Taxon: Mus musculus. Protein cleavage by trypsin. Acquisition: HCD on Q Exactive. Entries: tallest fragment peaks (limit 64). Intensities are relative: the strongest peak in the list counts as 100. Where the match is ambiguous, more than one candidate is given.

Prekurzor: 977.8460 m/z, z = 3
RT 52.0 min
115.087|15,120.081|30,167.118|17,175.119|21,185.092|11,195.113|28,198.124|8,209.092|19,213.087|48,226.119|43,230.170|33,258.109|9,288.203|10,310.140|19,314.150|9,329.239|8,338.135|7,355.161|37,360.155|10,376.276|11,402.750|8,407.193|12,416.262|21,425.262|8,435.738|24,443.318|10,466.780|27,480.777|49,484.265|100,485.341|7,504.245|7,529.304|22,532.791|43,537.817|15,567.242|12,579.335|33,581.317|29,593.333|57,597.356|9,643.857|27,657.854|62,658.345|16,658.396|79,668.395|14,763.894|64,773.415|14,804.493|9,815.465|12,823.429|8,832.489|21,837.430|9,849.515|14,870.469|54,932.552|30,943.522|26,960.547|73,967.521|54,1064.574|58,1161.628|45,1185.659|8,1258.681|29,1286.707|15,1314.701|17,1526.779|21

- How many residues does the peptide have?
  The peptide has 23 residues.

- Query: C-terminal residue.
  That is arginine (R).

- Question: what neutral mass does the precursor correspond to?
  Neutral mass = 3 × (m/z − 1.00728) = 2930.516 Da.

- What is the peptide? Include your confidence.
  (+229.16)-VREAFQPQEPDFPPPPPDLEQLR
Probability correct: 0.99
Alternative assignments: none close

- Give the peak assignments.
  120.08 Imm-F, 167.12 int. PP-CO, 175.12 y1, 185.09 int. PD-CO, 195.11 int. PP, 198.12 int. QP-CO, 213.09 int. PD, 226.12 int. QP, 230.17 intact tag, 258.11 int. QE, 288.20 y2, 310.14 int. PPD, 329.24 b1, 355.16 int. PQE, 360.16 int. PDF, 407.19 int. PPPD, 416.26 y3, 435.74 y7++, 480.78 b6++, 484.27 y8++, 485.34 b2, 504.25 int. PPPPD, 529.30 b7++, 532.79 y9++, 567.24 int. PQEPD, 581.32 y10++, 593.33 b8++, 597.36 b3-NH3, 657.85 b9++, 668.40 b4-NH3, 763.89 b11++, 773.42 y6, 804.49 a5, 815.47 b5-NH3, 832.49 b5, 837.43 b12++, 870.47 y7, 932.55 a6, 943.52 b6-NH3, 960.55 b6, 967.52 y8, 1064.57 y9, 1161.63 y10, 1185.66 b8, 1258.68 y11, 1286.71 a9, 1314.70 b9, 1526.78 b11

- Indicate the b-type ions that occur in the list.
  b1, b2, b5, b6, b7, b8, b9, b11 and b12.

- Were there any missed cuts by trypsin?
  Yes, 1: after R2.

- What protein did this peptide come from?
  Vinculin (Vcl, Q64727), residues 831 to 853.